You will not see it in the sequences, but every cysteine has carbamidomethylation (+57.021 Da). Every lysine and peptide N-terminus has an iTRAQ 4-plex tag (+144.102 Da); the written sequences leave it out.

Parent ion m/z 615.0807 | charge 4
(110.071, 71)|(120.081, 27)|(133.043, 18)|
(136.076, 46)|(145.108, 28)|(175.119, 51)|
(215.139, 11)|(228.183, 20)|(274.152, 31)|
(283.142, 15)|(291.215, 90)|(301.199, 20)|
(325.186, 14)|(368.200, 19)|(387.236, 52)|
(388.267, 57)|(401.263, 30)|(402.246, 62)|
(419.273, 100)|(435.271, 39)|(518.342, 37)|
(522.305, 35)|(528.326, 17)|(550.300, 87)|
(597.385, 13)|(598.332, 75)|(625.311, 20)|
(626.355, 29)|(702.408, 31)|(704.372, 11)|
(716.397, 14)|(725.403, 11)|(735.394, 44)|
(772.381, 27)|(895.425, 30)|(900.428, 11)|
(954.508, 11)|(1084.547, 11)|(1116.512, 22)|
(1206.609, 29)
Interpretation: ELYPGQFKPTICHYFIR
Confidence: near certain, 99%
Modifications: only the fixed ones
Theoretical neutral mass: 2456.2918 Da
Precursor error: +0.8 ppm
Share of listed intensity explained: 60%
Protein: NAD-dependent protein deacetylase sirtuin-2 (Sirt2, Q8VDQ8)
Species: Mus musculus
Stretches of unproven order: P4-G5, Q6-K8, P9-T10, F15-I16
Peak labels: 110.07: imm H; 120.08: imm F; 133.04: imm C(cam); 136.08: imm Y; 145.11: whole tag; 175.12: y1; 215.14: int TI; 274.15: b1; 283.14: int PGQ; 368.20: y5 2+; 387.24: b2; 435.27: y3; 522.31: a3; 550.30: b3; 598.33: y4; 626.36: b8 2+; 702.41: int PGQFK; 704.37: b5; 716.40: b10-H2O 2+; 725.40: b10 2+; 735.39: y5; 895.43: y6; 954.51: y14 2+; 1206.61: y9

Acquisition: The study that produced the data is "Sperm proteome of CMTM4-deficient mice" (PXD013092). Derived from Mus musculus. Sample conditions: material: sperm; itraq mix: Cmtm4 knockout and wild type. Enzymatic digestion was performed using trypsin. The instrument used was Q Exactive.